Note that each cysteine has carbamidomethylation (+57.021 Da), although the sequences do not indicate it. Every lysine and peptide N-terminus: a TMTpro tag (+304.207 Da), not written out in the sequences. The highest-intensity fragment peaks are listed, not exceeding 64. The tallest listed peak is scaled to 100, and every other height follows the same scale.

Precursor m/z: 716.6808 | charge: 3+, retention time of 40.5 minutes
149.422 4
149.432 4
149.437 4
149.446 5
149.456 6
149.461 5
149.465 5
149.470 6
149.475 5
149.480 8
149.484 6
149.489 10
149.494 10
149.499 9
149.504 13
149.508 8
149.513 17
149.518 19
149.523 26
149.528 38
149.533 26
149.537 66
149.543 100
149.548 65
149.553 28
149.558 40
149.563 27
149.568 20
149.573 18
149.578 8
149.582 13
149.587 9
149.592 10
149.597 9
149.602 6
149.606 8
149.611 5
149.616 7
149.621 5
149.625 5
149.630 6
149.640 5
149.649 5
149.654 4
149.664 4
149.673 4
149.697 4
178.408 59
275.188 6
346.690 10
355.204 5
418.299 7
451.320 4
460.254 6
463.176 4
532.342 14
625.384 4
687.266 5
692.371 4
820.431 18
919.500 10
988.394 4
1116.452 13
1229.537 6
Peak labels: y3 = 463.176 | y5 = 687.266 | y8 = 988.394 | y10 = 1116.452 | y11 = 1229.537 | b1 = 418.299 | b2 = 532.342 | b3 = 692.371 | b4 = 820.431 | b5 = 919.500
Sequence: LNCQVIGASVDSHFCH - highly likely
Modified residues: only the fixed ones
Formula: C85[13C]7H143N25[15N]2O28S2
Matched intensity: 10%
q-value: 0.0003
Protein: Peroxiredoxin-1 (PRDX1, Q06830)
Residues: 69-84
Protein's organism: Homo sapiens
Termini: one end was not made by the enzyme
Residues whose order the peaks leave open: G7-A8, S9-D11, S12-H13, F14-H16

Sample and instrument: Source organism: Homo sapiens. Sample conditions: strain: HCT116; material: cell lysate; extract: soluble fraction after 48-58 °C heat gradient; multiplexed treatments: water control, O-acetyl-ADP-ribose, ADP-ribose, nicotinamide, NAD, AMP (1 mM each). Cleaved with trypsin. The spectra come from Orbitrap Fusion Lumos, and fragmentation was by HCD.